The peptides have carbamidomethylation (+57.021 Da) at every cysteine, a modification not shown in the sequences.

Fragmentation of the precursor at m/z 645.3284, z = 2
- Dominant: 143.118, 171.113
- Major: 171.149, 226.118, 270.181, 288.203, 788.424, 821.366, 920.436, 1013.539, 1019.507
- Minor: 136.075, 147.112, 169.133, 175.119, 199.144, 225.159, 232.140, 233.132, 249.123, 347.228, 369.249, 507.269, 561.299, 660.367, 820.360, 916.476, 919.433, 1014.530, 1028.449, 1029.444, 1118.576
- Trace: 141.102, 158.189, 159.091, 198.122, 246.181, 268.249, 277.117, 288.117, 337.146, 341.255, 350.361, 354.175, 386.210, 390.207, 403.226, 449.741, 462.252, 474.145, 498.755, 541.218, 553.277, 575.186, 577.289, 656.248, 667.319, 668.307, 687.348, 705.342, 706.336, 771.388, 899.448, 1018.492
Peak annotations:
175.119 → y1 +R
232.140 → y2 +G
561.299 → y5 +TVE
660.367 → y6 +V
788.424 → y7 +Q
916.476 → y8 +Q
1013.539 → y9 +P
507.269 → y9 2+
277.117 → b2 +FE
771.388 → y7-NH3
899.448 → y8-NH3
449.741 → y8-H2O 2+
498.755 → y9-NH3 2+
249.123 → a2
354.175 → internal PQQ
Leading candidate: FEPQQVTVEGR
Assignment confidence: 99%
Molecular formula: C56H88N16O19
Cleavages seen: 7 of 10
Protein match: Cell division coordinator CpoB (cpoB, Q1LJY0)
Protein's organism: Cupriavidus metallidurans
Likely also present: AVVVVDENDTVK/2 at m/z 644.34, with y1 147.112, b2 171.113, y2 246.181, b3 270.181, y3 347.228, b4 369.249, y4 462.252, y6 705.342, y8 919.433

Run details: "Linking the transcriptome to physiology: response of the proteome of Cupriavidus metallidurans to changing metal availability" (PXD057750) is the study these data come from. Taxonomy: Cupriavidus metallidurans CH34. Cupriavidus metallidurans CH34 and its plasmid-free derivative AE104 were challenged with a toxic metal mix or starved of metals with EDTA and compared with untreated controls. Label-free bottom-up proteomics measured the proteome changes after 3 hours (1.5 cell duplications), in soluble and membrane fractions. Recorded for this sample: medium: Tris-buffered mineral salt medium with sodium gluconate. Proteolytic enzyme: trypsin. The measurements used Orbitrap Exploris 480 as the mass spectrometer and HCD for fragmentation.